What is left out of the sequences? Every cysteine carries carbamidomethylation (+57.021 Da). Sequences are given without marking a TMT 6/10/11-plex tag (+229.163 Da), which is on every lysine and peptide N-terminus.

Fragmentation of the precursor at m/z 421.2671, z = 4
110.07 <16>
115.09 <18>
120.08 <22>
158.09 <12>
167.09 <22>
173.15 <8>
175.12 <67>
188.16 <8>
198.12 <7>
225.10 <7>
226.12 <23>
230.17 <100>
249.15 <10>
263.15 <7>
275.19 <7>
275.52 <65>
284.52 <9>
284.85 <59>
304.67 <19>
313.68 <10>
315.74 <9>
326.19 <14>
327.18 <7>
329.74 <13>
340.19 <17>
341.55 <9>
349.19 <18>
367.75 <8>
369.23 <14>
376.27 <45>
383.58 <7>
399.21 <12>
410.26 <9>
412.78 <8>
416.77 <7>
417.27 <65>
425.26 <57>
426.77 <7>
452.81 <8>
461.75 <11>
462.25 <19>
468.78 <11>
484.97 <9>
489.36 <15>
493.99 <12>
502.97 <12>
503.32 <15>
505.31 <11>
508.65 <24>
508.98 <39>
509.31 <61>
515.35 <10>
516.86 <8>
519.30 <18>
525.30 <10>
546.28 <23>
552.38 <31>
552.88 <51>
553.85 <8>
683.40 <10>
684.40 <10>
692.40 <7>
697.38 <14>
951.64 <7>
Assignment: FKDSTIKR
Certainty: 95%
Modifications: only the fixed ones
Error: -6.1 ppm
Intensity explained: 31%
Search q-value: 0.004
Protein: CCR4-NOT transcription complex subunit 1 (Cnot1, Q6ZQ08)
Residues: 875-882
Protein's organism: Mus musculus
Precursor neutral mass: 1681.039 Da
Order taken from the database: F1-K2, I6-K7
Ions assigned: 120.08 F immonium, 158.09 y1-NH3+, 175.12 y1+, 230.17 cleaved tag, 367.75 b2++, 416.77 prec-H2O++++, 417.27 y5++, 425.26 b3++, 468.78 b4++, 503.32 b7+++, 515.35 y2-NH3+, 519.30 b5++

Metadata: The sample analysed here came from Mus musculus. Affinity purification of biotin-tagged PI3K p110δ from primary mouse CD4+ T cells, compared with control purifications from BirA-only mice, identifies the p110δ interactome. Purifications from unstimulated and TCR-stimulated cells were compared, and the interactome of naïve CD4+ T cells was compared with that of IL-2-expanded T cell blasts. Three independent experiments were TMT10plex-labelled and pooled. Sample details: material: CD4+ T cell blasts; extract: streptavidin affinity purification; mixed: p110δ-AviTag vs control pull-down, unstimulated vs TCR-stimulated. Peptides were generated by digestion with trypsin. Mass spectrometer: Q Exactive Plus. Fragmentation method: HCD.